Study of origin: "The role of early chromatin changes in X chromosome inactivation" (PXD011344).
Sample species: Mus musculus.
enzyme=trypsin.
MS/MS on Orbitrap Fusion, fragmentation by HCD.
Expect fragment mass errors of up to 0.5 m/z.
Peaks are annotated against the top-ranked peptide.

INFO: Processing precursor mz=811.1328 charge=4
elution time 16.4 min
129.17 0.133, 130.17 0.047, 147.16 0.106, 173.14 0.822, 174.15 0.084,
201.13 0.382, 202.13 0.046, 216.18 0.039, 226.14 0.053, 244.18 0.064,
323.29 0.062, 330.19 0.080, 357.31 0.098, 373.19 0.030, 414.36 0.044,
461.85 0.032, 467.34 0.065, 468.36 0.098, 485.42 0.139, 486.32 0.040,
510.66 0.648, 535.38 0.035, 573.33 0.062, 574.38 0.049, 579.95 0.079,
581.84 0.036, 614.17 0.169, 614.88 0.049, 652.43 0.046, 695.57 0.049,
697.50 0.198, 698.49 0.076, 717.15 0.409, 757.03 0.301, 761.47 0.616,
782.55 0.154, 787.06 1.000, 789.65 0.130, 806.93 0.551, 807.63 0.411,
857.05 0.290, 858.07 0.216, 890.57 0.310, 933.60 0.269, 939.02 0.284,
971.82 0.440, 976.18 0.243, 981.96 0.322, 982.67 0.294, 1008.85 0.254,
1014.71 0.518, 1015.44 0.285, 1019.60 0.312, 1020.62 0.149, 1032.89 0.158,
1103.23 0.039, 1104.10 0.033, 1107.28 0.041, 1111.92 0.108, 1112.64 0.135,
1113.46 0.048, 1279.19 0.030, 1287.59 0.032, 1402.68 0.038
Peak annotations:
147.16 → y1 +K
357.31 → y3 +PL
485.42 → y4 +Q
697.50 → y6 +PD
461.85 → y8^2 +PK
1019.60 → y9 +P
510.66 → y9^2
717.15 → y13^2
614.17 → y16^3 +CHS(ph)
652.43 → y17^3 +D
695.57 → y18^3 +E
1107.28 → y19^2 +E
890.57 → y23^3
933.60 → y24^3 +E
971.82 → y25^3 +N
1014.71 → y26^3 +E
201.13 → b2 +SL
330.19 → b3 +E
573.33 → b5 +NE
1287.59 → b11
1402.68 → b12 +D
1032.89 → b27^3
129.17 → y1-18
467.34 → y4-18
468.36 → y4-17
939.02 → y25-98^3
981.96 → y26-98^3
173.14 → a2
1111.92 → b19^2 or b20-98^2
787.06 → precursor-98^4
806.93 → precursor-18^4
486.32 → y4+i
698.49 → y6+i
1020.62 → y9+i
Sequences that fit:
- SLENETLNKEEDCHS(ph)PTSKPPKPDQPLK | 80%
- SLENETLNKEEDCHSPTS(ph)KPPKPDQPLK | 10%
Protein's organism: Mus musculus